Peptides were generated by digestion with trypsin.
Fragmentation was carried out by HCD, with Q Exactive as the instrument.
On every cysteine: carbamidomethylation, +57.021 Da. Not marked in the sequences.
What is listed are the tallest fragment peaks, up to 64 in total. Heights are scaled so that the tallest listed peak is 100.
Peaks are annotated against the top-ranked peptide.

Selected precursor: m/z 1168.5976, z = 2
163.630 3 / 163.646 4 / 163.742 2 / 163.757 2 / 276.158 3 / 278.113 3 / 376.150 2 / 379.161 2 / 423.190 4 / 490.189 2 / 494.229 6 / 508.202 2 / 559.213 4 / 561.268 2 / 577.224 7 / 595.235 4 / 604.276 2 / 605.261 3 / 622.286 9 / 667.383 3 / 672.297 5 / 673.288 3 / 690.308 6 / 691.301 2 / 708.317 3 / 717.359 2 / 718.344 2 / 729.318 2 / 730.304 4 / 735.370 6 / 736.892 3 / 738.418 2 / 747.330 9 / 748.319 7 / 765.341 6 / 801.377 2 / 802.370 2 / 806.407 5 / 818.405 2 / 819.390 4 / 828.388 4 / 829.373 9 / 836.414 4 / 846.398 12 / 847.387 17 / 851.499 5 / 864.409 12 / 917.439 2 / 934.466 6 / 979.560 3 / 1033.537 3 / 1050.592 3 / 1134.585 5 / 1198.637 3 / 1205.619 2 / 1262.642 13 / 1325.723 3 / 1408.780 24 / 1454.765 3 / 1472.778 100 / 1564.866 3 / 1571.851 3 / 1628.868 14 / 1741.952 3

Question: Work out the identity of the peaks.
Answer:
276.158  y2+
423.190  y3+
494.229  y4+
622.286  y5+
735.370  y6+
806.407  y7+
934.466  y8+
1033.537  y9+
1134.585  y10+
1205.619  y11+
1262.642  y12+
1472.778  y14+
736.892  y14++
1571.851  y15+
1628.868  y16+
1741.952  y17+
508.202  b4+
595.235  b5+
708.317  b6+
765.341  b7+
864.409  b8+
604.276  y5-H2O+
605.261  y5-NH3+
717.359  y6-H2O+
718.344  y6-NH3+
917.439  y8-NH3+
1198.637  y12-CH4SO+
1408.780  y14-CH4SO+
1454.765  y14-H2O+
1564.866  y16-CH4SO+
376.150  b3-H2O+
490.189  b4-H2O+
577.224  b5-H2O+
690.308  b6-H2O+
747.330  b7-H2O+
748.319  b7-NH3+
846.398  b8-H2O+
847.387  b8-NH3+
836.414  a8+
278.113  internal YN
379.161  internal TYN

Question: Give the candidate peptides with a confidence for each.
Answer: ETYNSLGVPIGATVQAIQAM(ox)KE
Certainty: high
Next best: n/a

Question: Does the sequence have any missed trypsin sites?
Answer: 1 missed: after K21.

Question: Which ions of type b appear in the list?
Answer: b4, b5, b6, b7 and b8.

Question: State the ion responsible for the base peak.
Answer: The peak at m/z 1472.778 is the ion y14+, which here means the last 14 residues (PIGATVQAIQAMKE), charge 1+.

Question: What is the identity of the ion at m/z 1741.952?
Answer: What appears at m/z 1741.952 is y17+, namely the last 17 residues (LGVPIGATVQAIQAMKE), charge 1+.